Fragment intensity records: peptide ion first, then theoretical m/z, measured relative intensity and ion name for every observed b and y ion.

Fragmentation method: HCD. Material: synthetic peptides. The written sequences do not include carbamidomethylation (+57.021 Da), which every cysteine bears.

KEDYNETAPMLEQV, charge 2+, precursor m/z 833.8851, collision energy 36
118.086(186) y1
246.145(477) y2
258.145(186) b2
373.172(261) b3
375.187(87) y3
524.733(82) b9^2
536.235(91) b4
650.278(127) b5
716.365(268) y6
779.321(206) b6
880.368(168) b7
951.405(1000) b8
1048.458(109) b9
1179.499(494) b10

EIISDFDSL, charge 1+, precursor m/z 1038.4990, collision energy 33
132.102(23) y1
219.134(142) y2
243.134(1000) b2
334.161(58) y3
356.218(182) b3
443.250(52) b4
481.229(32) y4
558.277(78) b5
683.288(25) y6
705.345(11) b6
796.372(12) y7
820.372(14) b7

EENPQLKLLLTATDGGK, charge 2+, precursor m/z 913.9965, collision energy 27
147.113(207) y1
204.134(74) y2
259.092(133) b2
261.156(578) y3
373.135(112) b3
376.183(161) y4
477.230(197) y5
548.267(199) y6
598.247(167) b5
649.315(349) y7
711.331(245) b6
727.932(1000) y14^2
762.399(374) y8
784.954(726) y15^2
849.475(140) y16^2
875.483(449) y9
952.510(208) b8
988.567(542) y10
1065.594(212) b9
1116.662(521) y11
1229.746(251) y12
1357.805(83) y13
1454.858(218) y14
1566.837(179) b14

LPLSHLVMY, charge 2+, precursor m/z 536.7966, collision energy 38
182.081(555) y1
211.144(122) b2
274.663(266) b5^2
313.122(373) y2
331.205(113) b6^2
380.739(31) b7^2
411.260(30) b4
480.255(27) y8^2
525.274(3) y4
548.319(1000) b5
661.403(348) b6
749.365(19) y6
760.472(135) b7
862.449(13) y7
891.512(13) b8
959.502(31) y8

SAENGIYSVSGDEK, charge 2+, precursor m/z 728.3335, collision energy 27
147.113(27) y1
159.076(186) b2
276.155(61) y2
288.119(106) b3
391.182(18) y3
402.162(43) b4
448.204(88) y4
459.183(89) b5
535.236(281) y5
572.267(64) b6
584.778(6) y11^2
634.304(109) y6
649.299(40) y12^2
684.818(9) y13^2
721.336(390) y7
735.331(14) b7
884.400(1000) y8
921.431(6) b9
997.484(134) y9
1054.505(266) y10
1168.548(249) y11
1297.591(66) y12

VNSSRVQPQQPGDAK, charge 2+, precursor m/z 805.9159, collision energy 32
147.113(129) y1
214.119(20) b2
218.150(467) y2
333.177(42) y3
487.251(1000) y5
544.284(66) b5
562.794(61) b10^2
643.352(90) b6
699.360(23) y13^2
771.411(592) b7
840.421(286) y8
996.522(199) b9
1124.581(805) b10
1393.682(382) b13

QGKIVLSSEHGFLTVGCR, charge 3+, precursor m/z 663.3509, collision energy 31
168.078(201) y2^2
175.119(120) y1
186.087(59) b2
314.182(64) b3
335.150(27) y2
392.171(240) y3
427.266(123) b4
455.234(11) y8^2
491.239(196) y4
523.764(685) y9^2
526.335(40) b5
540.296(50) b10^2
568.807(84) b11^2
588.285(58) y10^2
592.287(553) y5
631.801(196) y11^2
639.419(23) b6
642.341(48) b12^2
675.317(590) y12^2
698.883(20) b13^2
705.371(548) y6
731.859(821) y13^2
781.393(994) y14^2
837.935(496) y15^2
852.440(351) y7
901.983(164) y16^2
909.461(1000) y8
930.493(64) y17^2
942.525(60) b9
1046.520(215) y9
1175.563(52) y10
1262.595(40) y11
1349.627(79) y12
1462.711(26) y13

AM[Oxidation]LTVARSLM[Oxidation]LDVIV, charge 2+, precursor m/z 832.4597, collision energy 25
118.086(3) y1
219.080(63) b2
231.170(118) y2
330.239(12) y3
332.164(36) b3
433.212(27) b4
445.266(5) y4
532.280(21) b5
553.788(107) b10^2
558.350(4) y5
603.317(16) b6
610.331(55) b11^2
667.844(1000) b12^2
717.378(381) b13^2
759.418(25) b7
773.920(57) b14^2
846.450(8) b8
959.534(43) b9
1061.602(9) y9
1106.570(38) b10
1132.639(14) y10
1219.654(29) b11
1231.708(6) y11
1332.755(9) y12
1334.681(74) b12
1433.749(99) b13
1445.840(4) y13

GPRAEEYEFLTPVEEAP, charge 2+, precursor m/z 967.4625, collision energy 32
116.071(427) y1
187.108(330) y2
544.261(443) y5
695.836(214) b12^2
932.411(335) b8
1079.479(251) b9
1192.563(425) b10
1293.611(1000) b11
1294.620(532) y11
1390.664(305) b12